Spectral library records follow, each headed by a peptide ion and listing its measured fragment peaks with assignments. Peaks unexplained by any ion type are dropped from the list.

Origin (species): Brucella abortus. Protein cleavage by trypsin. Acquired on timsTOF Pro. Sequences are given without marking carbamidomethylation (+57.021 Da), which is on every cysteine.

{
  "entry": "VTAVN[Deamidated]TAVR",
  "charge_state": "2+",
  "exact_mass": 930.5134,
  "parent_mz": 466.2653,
  "mz": [254.152, 272.163, 353.219, 371.225, 446.273, 486.257, 544.278, 561.300, 660.368, 731.404, 739.399, 832.455],
  "intensity": [4.1, 5.1, 6.5, 6.0, 69.9, 6.6, 7.7, 97.3, 86.0, 100.0, 5.5, 54.0],
  "ion": ["b3-H2O+", "b3+", "b4-H2O+", "b4+", "y4+", "b5+", "y5-NH3+", "y5+", "y6+", "y7+", "b8-H2O+", "y8+"]
}
P(correct): 99%

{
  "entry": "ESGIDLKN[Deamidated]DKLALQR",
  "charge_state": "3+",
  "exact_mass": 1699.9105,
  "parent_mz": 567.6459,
  "mz": [364.743, 479.776, 487.298, 524.631, 561.640, 598.817, 599.309, 600.385, 634.324, 657.865, 714.419, 733.919, 742.930, 743.426, 843.504, 1086.625],
  "intensity": [12.1, 22.4, 79.1, 33.8, 100.0, 11.9, 13.6, 42.4, 15.0, 17.6, 38.1, 10.5, 9.3, 12.6, 22.4, 14.3],
  "ion": ["y6++", "y8++", "y4+", "y14+++", "precursor-H2O+++", "b11-H2O++", "b11-NH3++", "y5+", "b12-H2O++", "y11++", "y12++", "y13-H2O++", "y13++", "y13++ isotope", "y7+", "y9+"]
}
P(correct): 98%

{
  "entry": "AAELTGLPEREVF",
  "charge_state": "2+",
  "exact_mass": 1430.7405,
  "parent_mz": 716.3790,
  "mz": [247.143, 272.128, 385.209, 458.260, 486.252, 524.284, 525.264, 543.276, 550.295, 584.309, 624.835, 628.372, 638.340, 656.364, 776.397, 889.481, 946.497, 1047.543, 1160.640, 1167.593],
  "intensity": [8.1, 21.2, 7.4, 7.3, 7.2, 5.6, 21.4, 7.5, 5.1, 43.9, 6.6, 12.6, 8.5, 27.7, 100.0, 9.5, 42.9, 41.6, 7.4, 5.8],
  "ion": ["y2-H2O+", "b3+", "b4+", "a5+", "b5+", "y9++", "b6-H2O+", "b6+", "y4+", "b11++", "b12-H2O++", "a7+", "b7-H2O+", "b7+", "y6+", "y7+", "y8+", "y9+", "y10+", "b11+"]
}
P(correct): 99%

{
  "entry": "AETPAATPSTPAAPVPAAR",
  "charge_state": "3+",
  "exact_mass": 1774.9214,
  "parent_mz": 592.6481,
  "mz": [240.134, 268.167, 270.144, 302.134, 341.182, 341.207, 397.219, 414.247, 438.236, 454.232, 470.221, 513.316, 523.251, 525.270, 541.262, 610.367, 624.297, 642.308, 681.404, 752.442, 808.381, 849.496, 909.433, 927.442, 1134.627, 1235.685],
  "intensity": [2.2, 1.7, 4.3, 1.9, 11.3, 5.7, 1.9, 33.5, 2.2, 3.0, 2.0, 28.5, 2.2, 11.1, 2.8, 100.0, 15.4, 14.6, 20.9, 8.9, 4.3, 54.5, 7.9, 11.2, 13.2, 10.6],
  "ion": ["int. PAA", "int. APV", "int. TPA", "b3+", "int. TPAA", "y7++", "y4-NH3+", "y4+", "int. PAATP", "int. PSTPA", "b5+", "y5+", "b6-H2O+", "int. PAATPS", "b6+", "y6+", "b7-H2O+", "b7+", "y7+", "y8+", "b9-H2O+", "y9+", "b10-H2O+", "b10+", "y12+", "y13+"]
}
P(correct): 99%